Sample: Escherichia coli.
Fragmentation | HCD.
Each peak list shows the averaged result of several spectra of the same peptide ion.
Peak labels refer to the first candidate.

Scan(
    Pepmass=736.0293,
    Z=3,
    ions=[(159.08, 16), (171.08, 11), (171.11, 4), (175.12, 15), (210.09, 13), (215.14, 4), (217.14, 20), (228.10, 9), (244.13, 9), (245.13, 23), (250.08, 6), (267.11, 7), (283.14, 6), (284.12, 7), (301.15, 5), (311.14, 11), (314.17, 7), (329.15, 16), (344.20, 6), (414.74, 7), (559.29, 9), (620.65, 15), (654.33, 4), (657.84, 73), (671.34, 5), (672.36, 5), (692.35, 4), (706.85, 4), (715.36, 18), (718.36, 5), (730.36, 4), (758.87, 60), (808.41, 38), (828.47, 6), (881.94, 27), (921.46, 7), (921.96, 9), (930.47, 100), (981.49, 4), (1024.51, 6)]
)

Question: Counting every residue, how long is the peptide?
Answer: Peptide length = 21 residues.

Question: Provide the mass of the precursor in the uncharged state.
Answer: Evaluating 3 × (m/z − 1.00728) gives 2205.066 Da.

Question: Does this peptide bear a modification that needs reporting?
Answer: Yes, this peptide has deamidation on N9.

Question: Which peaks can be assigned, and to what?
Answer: y1+ +R (175.12); y5+ (559.29); y7+ +RI (828.47); y7++ (414.74); y12++ (657.84); y13++ +N[+0.9840] (715.36); y14++ +S (758.87); y15++ +V (808.41); y16++ +F (881.94); y17++ +P (930.47); y18+++ +T (654.33); y19++ +S (1024.51); b2+ +GT (159.08); y13-NH3++ (706.85); y17-H2O++ (921.46); y17-NH3++ (921.96); b3-H2O+ (228.10); b4-H2O+ (329.15); precursor-NH3+++ (730.36); internal GL (171.11); internal PF-CO (217.14); internal PF (245.13); internal PFV (344.20)

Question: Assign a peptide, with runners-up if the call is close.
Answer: GTSTPFVSN[+0.9840]GLNSDRIPGTER [98%]